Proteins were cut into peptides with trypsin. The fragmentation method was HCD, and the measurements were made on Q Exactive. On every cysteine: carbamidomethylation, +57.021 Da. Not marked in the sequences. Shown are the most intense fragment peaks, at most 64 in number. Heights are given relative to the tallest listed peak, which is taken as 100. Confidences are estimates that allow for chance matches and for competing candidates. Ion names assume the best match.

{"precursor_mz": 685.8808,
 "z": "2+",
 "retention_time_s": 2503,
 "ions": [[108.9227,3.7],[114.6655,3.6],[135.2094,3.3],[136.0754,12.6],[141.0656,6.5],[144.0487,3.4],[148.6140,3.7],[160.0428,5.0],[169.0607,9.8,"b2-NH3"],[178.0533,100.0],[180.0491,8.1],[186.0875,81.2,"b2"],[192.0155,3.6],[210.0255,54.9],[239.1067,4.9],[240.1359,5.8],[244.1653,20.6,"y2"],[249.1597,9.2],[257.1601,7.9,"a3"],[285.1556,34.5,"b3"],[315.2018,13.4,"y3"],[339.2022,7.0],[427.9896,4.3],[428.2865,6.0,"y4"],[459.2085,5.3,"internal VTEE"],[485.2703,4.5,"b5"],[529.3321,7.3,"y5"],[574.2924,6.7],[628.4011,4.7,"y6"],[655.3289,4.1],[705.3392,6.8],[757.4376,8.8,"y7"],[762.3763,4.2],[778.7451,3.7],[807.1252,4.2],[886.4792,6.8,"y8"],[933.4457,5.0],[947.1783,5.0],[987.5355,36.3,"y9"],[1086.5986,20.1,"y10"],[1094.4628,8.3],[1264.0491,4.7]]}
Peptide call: ANVVTEEVTIAPK
Estimated probability: 99%
Modifications: none
Mass error: +1.3 ppm
Explained intensity: 48%
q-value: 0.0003
Order not fixed by the main ion series: A1-N2, P12-K13